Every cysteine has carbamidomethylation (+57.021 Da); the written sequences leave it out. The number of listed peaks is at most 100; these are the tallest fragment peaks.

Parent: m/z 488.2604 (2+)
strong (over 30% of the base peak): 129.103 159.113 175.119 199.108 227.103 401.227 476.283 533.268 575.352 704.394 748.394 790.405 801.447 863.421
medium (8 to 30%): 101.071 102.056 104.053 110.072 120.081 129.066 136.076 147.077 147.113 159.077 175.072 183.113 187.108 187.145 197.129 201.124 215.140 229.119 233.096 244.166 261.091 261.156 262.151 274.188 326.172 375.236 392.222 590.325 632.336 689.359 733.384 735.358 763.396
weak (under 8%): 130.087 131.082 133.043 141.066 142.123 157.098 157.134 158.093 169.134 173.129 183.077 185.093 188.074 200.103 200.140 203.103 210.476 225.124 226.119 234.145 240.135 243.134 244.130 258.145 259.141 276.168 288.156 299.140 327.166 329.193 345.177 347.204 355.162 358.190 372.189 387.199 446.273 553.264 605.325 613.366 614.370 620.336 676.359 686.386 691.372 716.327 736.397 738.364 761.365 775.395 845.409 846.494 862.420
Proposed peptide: LEQETLSR
Chance of being right: 90%
PTMs: none
Elemental formula: C40H70N12O16
Calculated mass: 974.5033 Da
Matched intensity: 14%
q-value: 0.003
From protein: Lamin-A-like isoform X2 (LOC116306100, A0A6P8IXY5)
Protein positions: 188-195
Observed mass: 974.506 Da
Residues whose order the peaks leave open: none
Identified fragments: {"175.119": "y_1", "262.151": "y_2", "375.236": "y_3", "476.283": "y_4", "605.325": "y_5", "733.384": "y_6", "862.420": "y_7", "243.134": "b_2", "158.093": "y_1-NH3", "358.190": "y_6-H2O++", "225.124": "b_2-H2O", "215.140": "a_2", "101.071": "imm. Q", "102.056": "imm. E"}

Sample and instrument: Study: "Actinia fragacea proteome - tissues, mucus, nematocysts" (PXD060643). organism=Actinia fragacea. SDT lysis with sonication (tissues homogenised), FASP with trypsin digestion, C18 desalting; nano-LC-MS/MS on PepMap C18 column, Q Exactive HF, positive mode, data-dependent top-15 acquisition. Conditions of this sample: extract: SDT buffer protein extract, trypsin digest. Cleavage enzyme: trypsin. How were the spectra acquired? On Q Exactive HF, using HCD.